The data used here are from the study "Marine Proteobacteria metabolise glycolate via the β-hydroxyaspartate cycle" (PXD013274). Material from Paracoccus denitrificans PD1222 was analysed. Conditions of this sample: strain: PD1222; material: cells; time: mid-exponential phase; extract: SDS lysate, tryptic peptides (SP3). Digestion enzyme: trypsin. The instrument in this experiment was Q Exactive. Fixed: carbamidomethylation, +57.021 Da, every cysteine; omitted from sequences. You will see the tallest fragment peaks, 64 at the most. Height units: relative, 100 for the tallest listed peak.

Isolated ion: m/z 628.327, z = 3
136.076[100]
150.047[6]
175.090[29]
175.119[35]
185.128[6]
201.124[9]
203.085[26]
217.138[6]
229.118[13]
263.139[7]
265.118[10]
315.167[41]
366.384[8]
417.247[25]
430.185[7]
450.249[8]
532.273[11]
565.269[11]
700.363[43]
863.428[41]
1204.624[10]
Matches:
1) AMLTYVIDLYAPDLER | 99%
PTMs: none | Monoisotopic mass: 1881.9546 Da | Bonds covered: 8 of 15 | Species: Paracoccus denitrificans | Stretches of unproven order: A1-M2, L3-V6, I7-L9, L14-E15
What each peak is:
- Imm-Y, 136.076
- a2, 175.090
- y1, 175.119
- int(ID-CO), 201.124
- b2, 203.085
- int(ID), 229.118
- int(YV), 263.139
- int(TY), 265.118
- y5^2, 315.167
- y3, 417.247
- y4, 532.273
- y6, 700.363
- y7, 863.428
- y10, 1204.624